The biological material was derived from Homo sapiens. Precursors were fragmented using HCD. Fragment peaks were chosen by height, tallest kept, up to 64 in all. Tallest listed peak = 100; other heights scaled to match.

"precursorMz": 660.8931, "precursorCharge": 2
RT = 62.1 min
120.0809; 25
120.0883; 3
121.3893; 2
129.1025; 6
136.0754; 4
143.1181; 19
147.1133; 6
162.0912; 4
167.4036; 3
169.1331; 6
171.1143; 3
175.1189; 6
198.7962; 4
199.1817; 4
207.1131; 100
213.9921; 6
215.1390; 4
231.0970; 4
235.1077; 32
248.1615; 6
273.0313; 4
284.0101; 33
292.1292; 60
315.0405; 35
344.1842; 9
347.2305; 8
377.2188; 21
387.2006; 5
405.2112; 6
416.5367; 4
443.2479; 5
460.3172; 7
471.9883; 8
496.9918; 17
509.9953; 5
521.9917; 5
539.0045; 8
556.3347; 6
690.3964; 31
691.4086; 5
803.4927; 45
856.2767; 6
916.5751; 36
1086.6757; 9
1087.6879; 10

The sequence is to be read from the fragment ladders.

A precursor at m/z 660.8931 with charge 2+ means a neutral mass of 1319.772 Da.

The y ions, taken from the C-terminus, build up from water plus a proton (19.018):
y1 147.1133: +128.0955 = K
y2 248.1615: +101.0482 = T
y3 347.2305: +99.0690 = V
y4 460.3172: +113.0867 = L/I
y6 690.3964: +230.0792 = possibly E + T
y7 803.4927: +113.0963 = L/I
y8 916.5751: +113.0824 = L/I
y10 1086.6757: +170.1006 = possibly A + V, or G + L/I
Going from the last y ion to the whole peptide (MH+): 234.10 = possibly A + Y, or F + S, or H + P

b ladder from the N-terminus, baseline proton = 1.007:
b2 235.1077: +234.1004 = possibly A + Y, or F + S, or H + P
b3 292.1292: +57.0215 = G
b4 405.2112: +113.0820 = L/I

Reading, N- to C-terminus: [gap 234.1004]GLLL[gap 230.0792]LVTK (unresolved stretches are given as masses). Mass does not tell L from I, so L stands for either.

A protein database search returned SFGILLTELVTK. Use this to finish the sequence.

234.1004: SF, 234.100 by calculation
230.0792: TE, 230.090 by calculation
The peptide's calculated mass is 1319.770 Da.

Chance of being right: 0.99
Fragment annotation:
- 120.0809: imm F
- 129.1025: y1-H2O
- 143.1181: GI-CO internal
- 147.1133: y1
- 171.1143: GI internal
- 207.1131: a2
- 215.1390: LT internal
- 231.0970: TE internal
- 235.1077: b2
- 248.1615: y2
- 292.1292: b3
- 344.1842: LTE internal
- 347.2305: y3
- 377.2188: a4
- 387.2006: b4-H2O
- 405.2112: b4
- 443.2479: TELV internal
- 460.3172: y4
- 690.3964: y6
- 803.4927: y7
- 916.5751: y8
- 1086.6757: y10
- 1087.6879: y10 isotope